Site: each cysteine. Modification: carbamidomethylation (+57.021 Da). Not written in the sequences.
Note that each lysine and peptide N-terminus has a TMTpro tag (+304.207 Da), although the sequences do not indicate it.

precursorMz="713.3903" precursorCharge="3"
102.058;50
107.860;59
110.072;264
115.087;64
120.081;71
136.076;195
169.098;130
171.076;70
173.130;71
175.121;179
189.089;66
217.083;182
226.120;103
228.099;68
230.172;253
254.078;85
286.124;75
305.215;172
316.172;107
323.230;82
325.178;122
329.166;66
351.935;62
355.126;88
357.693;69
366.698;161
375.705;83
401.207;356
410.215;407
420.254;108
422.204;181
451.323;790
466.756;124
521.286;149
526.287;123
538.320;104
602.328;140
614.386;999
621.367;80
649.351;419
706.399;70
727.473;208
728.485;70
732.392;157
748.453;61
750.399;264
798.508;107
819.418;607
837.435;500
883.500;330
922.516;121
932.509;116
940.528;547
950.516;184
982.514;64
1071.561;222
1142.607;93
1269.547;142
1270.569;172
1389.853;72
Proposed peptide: DTQTSITDSSAIYK, probability 99%
Mass error: +4.3 ppm
Neutral mass: 2137.149 Da
Residues whose order the peaks leave open: D1-T2, T7-S10
Marked peaks: imm(Y) (136.076), int. TS-H2O (171.076), int. TS (189.089), int. TD (217.083), cleaved tag (305.215), y1 (451.323), b2 (521.286), y2 (614.386), b3 (649.351), y3 (727.473), b4-H2O (732.392), b4 (750.399), y4 (798.508), b5-H2O (819.418), b5 (837.435), a6 (922.516), b6-H2O (932.509), b6 (950.516)

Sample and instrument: The sample comes from Mus musculus. Conditions of this sample: material: medial prefrontal cortex. The enzyme used for digestion was trypsin. Analysis was carried out on Orbitrap Fusion Lumos.